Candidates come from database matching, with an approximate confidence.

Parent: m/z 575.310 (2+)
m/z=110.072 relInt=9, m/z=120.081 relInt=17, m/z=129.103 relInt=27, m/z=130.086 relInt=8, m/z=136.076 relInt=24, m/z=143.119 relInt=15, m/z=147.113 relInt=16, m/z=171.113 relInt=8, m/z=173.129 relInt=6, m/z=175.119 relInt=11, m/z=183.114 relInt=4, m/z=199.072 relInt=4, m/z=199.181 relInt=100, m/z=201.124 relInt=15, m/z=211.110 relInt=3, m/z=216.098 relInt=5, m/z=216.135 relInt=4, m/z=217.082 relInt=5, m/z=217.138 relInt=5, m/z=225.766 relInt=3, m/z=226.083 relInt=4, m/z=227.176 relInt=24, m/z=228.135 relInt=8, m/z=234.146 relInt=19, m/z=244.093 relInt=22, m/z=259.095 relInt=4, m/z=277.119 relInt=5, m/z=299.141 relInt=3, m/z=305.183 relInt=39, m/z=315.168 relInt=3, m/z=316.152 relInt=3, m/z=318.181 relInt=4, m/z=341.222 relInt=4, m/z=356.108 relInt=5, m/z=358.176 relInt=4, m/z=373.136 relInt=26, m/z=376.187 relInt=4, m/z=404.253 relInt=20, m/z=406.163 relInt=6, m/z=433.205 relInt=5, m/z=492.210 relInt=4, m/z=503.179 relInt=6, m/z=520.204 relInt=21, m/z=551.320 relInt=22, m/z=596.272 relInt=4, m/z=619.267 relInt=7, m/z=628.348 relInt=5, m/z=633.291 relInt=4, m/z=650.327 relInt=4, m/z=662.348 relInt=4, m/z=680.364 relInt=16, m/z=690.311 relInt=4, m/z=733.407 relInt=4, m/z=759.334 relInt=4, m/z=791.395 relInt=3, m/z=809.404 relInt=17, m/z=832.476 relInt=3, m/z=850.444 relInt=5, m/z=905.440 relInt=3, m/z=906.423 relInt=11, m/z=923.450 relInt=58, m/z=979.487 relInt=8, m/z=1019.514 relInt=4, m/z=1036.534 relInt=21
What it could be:
* ILNEEFVASK | 0.99
PTMs: none | Formula: C52H84N12O17 | Calculated mass: 1148.6077 Da | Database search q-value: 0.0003 | Precursor neutral mass: 1148.605 Da
Peak assignments:
  147.11 y1
  234.15 y2
  305.18 y3
  404.25 y4
  551.32 y5
  680.36 y6
  809.40 y7
  923.45 y8
  1036.53 y9
  227.18 b2
  341.22 b3
  129.10 y1-H2O
  130.09 y1-NH3
  216.14 y2-H2O
  662.35 y6-H2O
  791.40 y7-H2O
  905.44 y8-H2O
  906.42 y8-NH3
  1019.51 y9-NH3
  199.18 a2
  143.12 internal VA-CO
  171.11 internal VA
  216.10 internal NE-CO
  226.08 internal NE-H2O
  228.14 internal LN
  244.09 internal NE
  259.10 internal EE
  277.12 internal EF
  318.18 internal FVA
  358.18 internal EFV-H2O
  373.14 internal NEE
  376.19 internal EFV
  406.16 internal EEF
  520.20 internal NEEF
  120.08 imm(F)

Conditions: Enzyme: trypsin. These are HCD spectra.